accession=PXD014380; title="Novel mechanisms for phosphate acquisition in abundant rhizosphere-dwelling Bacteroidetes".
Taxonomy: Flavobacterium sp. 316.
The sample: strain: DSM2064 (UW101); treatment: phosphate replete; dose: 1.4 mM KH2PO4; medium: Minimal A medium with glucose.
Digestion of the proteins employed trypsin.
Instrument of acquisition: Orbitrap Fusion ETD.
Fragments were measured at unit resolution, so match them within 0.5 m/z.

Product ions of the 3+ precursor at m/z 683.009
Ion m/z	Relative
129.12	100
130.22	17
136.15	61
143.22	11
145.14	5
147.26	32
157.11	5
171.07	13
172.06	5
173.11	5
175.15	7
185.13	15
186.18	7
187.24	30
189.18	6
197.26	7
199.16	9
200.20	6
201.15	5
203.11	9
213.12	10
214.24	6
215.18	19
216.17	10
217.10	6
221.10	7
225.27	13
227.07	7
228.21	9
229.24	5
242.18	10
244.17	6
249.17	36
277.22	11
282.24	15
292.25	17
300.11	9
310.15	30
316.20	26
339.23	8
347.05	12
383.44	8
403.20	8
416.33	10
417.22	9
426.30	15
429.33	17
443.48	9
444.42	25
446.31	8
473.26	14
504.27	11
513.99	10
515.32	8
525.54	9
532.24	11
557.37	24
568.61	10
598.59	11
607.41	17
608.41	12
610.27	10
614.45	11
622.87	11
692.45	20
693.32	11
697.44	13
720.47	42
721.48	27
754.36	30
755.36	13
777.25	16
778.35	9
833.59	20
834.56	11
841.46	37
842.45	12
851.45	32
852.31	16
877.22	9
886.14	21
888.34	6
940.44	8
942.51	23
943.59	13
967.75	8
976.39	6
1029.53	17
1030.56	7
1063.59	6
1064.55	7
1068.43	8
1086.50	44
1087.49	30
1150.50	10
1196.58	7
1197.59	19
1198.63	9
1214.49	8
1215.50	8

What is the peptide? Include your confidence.
IYKSDLIQGSTSGSHYYK
Conf.: 0.99

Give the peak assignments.
m/z 147.26: y1
m/z 310.15: y2
m/z 473.26: y3
m/z 610.27: y4
m/z 697.44: y5
m/z 754.36: y6
m/z 841.46: y7
m/z 942.51: y8
m/z 1029.53: y9
m/z 515.32: y9²⁺
m/z 1086.50: y10
m/z 886.14: y16²⁺
m/z 967.75: y17²⁺
m/z 277.22: b2
m/z 607.41: b5
m/z 720.47: b6
m/z 833.59: b7
m/z 129.12: y1-H2O
m/z 292.25: y2-H2O
m/z 1196.58: y11-H2O
m/z 1197.59: y11-NH3
m/z 249.17: a2
m/z 692.45: a6
m/z 136.15: Y immonium
m/z 755.36: y6 M+1
m/z 834.56: b7 M+1
m/z 842.45: y7 M+1
m/z 1030.56: y9 M+1
m/z 1087.49: y10 M+1
m/z 1198.63: y11-NH3 M+1

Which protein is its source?
CARDB domain-containing protein (BB050_01969, A0AAC9CZG4, Flavobacterium anhuiense), residues 66 to 83.